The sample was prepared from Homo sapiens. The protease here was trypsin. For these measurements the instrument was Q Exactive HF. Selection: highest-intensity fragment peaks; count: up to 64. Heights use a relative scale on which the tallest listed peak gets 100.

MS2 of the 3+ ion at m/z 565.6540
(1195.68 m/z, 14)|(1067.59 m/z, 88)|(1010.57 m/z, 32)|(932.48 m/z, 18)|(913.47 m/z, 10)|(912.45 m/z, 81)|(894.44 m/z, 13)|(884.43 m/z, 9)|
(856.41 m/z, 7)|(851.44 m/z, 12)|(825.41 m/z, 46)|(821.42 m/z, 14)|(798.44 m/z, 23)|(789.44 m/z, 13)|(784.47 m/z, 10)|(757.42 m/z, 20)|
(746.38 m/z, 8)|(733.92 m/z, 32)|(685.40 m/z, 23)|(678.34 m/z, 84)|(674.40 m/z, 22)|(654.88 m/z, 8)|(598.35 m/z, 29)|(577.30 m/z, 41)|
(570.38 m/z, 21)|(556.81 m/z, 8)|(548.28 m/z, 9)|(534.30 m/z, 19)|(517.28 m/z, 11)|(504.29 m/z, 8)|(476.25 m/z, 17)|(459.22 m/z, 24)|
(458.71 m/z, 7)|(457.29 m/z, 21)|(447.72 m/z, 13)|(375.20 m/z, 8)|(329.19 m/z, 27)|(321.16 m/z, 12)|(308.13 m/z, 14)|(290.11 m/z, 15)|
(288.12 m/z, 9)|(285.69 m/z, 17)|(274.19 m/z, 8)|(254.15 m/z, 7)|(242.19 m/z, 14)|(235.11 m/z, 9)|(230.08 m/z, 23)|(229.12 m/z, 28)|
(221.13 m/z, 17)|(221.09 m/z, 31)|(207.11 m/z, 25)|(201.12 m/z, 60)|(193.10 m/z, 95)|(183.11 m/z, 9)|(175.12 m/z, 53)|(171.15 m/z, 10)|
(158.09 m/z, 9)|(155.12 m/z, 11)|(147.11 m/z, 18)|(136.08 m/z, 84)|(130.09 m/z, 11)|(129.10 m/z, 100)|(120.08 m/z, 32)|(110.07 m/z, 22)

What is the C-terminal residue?
Arginine [R].

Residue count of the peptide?
The peptide is 16 residues long.

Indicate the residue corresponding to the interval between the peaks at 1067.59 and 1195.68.
The match is lysine (K): gap 128.09, residue mass 128.09.

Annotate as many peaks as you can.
{"158.09": "y_1-NH3", "175.12": "y_1", "201.12": "a_2", "229.12": "b_2", "285.69": "y_5^2", "288.12": "int(EGT)", "329.19": "y_3", "457.29": "y_4", "534.30": "y_10^2", "570.38": "y_5", "598.35": "y_11^2", "654.88": "y_12^2", "733.92": "y_14^2", "784.47": "y_7", "789.44": "y_15-H2O^2", "798.44": "y_15^2", "1067.59": "y_10", "1195.68": "y_11"}

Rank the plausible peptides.
VEGTLKGPEVDLKGPR [99%]

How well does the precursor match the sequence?
Theoretical m/z 565.6527; mass error +2.3 ppm.